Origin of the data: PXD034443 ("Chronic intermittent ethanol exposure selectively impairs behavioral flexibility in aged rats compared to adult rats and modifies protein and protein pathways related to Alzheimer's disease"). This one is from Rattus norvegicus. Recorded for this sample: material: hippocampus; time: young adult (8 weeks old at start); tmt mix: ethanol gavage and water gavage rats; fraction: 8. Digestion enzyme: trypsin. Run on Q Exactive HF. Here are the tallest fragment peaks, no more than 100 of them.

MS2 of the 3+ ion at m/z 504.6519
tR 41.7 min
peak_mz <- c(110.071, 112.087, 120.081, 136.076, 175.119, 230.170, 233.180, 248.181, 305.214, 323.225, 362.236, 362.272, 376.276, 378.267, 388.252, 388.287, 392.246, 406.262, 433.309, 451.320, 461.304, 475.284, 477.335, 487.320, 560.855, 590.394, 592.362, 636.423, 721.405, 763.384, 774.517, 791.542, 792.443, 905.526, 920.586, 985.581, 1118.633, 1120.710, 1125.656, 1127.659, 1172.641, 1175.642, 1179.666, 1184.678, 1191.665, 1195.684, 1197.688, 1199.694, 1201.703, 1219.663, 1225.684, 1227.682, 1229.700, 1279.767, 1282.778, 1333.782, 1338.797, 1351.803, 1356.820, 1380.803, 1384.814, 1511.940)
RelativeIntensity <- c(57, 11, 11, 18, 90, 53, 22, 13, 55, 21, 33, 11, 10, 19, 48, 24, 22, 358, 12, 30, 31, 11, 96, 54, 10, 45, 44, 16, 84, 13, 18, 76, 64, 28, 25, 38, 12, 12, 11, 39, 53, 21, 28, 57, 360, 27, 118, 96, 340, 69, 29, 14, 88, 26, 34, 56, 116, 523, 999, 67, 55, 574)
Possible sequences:
1. [TMTpro]-STVEAIK[TMTpro]R	high, 90%
Mods: a TMTpro tag on the N-terminus and a TMTpro tag on K7
Formula: C54[13C]14H120N14[15N]4O19
Calculated monoisotopic mass: 1510.9328 Da
Error: +0.7 ppm
Cleavages seen: 6 of 7
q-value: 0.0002
Assigned peaks: 1511.940 p; 175.119 y(1); 721.405 b(4); 791.542 y(4); 792.443 b(5); 305.214 tag ion; 590.394 y(2)-17; 592.362 b(3); 905.526 b(6); 920.586 y(5); 392.246 b(1); 774.517 y(4)-17; 1120.710 y(7); 112.087 Imm-R-17; 475.284 b(2)-18; 560.855 y(7)(2+)